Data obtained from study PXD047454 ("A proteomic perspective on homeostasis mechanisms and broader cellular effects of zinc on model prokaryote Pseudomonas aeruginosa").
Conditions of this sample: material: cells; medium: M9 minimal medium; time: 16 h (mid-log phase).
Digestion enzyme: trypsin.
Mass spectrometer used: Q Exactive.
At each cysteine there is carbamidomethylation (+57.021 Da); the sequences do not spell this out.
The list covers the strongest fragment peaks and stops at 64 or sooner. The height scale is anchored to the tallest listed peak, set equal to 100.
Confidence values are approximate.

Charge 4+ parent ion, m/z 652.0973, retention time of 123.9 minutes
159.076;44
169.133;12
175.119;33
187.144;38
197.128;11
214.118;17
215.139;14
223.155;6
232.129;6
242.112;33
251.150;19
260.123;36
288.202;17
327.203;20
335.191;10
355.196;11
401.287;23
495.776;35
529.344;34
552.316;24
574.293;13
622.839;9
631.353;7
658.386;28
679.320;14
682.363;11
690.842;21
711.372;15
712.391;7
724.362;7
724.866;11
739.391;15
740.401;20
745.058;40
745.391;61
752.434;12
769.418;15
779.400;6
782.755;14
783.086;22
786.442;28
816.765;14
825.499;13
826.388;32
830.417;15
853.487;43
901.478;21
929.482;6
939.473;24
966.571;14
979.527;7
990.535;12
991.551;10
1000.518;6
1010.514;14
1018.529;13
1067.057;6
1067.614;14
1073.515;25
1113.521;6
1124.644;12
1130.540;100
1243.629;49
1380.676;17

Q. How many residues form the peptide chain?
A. It contains 24 residues.

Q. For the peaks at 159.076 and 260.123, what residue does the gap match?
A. The peaks are 101.047 apart, matching threonine (T) with residue mass 101.048.

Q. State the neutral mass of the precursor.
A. 2604.360 Da, calculated as (m/z − 1.00728) × 4.

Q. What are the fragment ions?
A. y1 +R at 175.119 | y2 +L at 288.202 | y3 +L at 401.287 | y4 +Q at 529.344 | y5 +E at 658.386 | y6 +Q at 786.442 | y7 +D at 901.478 | y9 +GD at 1073.515 | y10 +G at 1130.540 | y11 +L at 1243.629 | y12 +H at 1380.676 | y12(2+) at 690.842 | y18(3+) at 682.363 | y19(3+) +S at 711.372 | y20(3+) +T at 745.058 | y21(3+) +L at 782.755 | b2 +TG at 159.076 | b3 +T at 260.123 | y6-NH3 at 769.418 | y10-NH3 at 1113.521 | b3-H2O at 242.112 | b4-H2O at 355.196 | a3 at 232.129 | int TL-CO at 187.144 | int TL-H2O at 197.128 | int TL at 215.139 | int IH-CO at 223.155 | int IH at 251.150 | y20(3+) isotope at 745.391 | y21(3+) isotope at 783.086

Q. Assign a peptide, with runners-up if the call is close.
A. TGTLTSGRPQIIHLGGDDQEQLLR
How sure: very strong
Likely co-fragmented peptide: EAPLHVSNVAIFNTETSK, charge 3, m/z 653.01; its peaks: y3 at 335.191 | y6 at 679.320 | y7 at 826.388 | y8 at 939.473 | y9 at 1010.514 | b10 at 1018.529